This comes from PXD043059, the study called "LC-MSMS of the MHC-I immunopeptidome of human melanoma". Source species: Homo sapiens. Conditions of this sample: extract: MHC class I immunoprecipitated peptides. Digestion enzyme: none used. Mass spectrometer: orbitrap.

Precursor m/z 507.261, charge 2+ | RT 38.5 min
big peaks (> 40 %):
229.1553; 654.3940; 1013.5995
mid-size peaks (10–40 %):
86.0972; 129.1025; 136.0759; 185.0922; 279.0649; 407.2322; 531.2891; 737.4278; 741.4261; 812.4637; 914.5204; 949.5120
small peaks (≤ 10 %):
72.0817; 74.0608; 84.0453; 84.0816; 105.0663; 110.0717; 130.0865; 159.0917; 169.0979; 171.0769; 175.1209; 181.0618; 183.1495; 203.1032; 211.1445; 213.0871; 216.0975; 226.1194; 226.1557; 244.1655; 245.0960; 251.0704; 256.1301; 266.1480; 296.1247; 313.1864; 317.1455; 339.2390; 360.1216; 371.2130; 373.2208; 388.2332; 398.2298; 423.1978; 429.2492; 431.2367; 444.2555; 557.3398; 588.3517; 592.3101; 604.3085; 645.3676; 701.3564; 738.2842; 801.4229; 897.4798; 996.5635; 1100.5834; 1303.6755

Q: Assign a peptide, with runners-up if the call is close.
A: {"DPM(ox)PLAPTR": "98%"}

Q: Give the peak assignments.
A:
654.3940  y6
86.0972  imm. L/I
185.0922  a2
737.4278  y7-64
175.1209  y1
74.0608  imm. T
444.2555  y4
373.2208  y3
557.3398  y5
296.1247  b3-64
801.4229  y7
213.0871  b2
360.1216  b3

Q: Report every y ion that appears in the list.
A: y1, y3, y4, y5, y6 and y7.

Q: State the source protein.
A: Tribbles homolog 3 (TRIB3, Q96RU7), residues 318 to 326.

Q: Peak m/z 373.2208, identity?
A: At m/z 373.2208: y3, corresponding to the last 3 residues (PTR), charge 1+.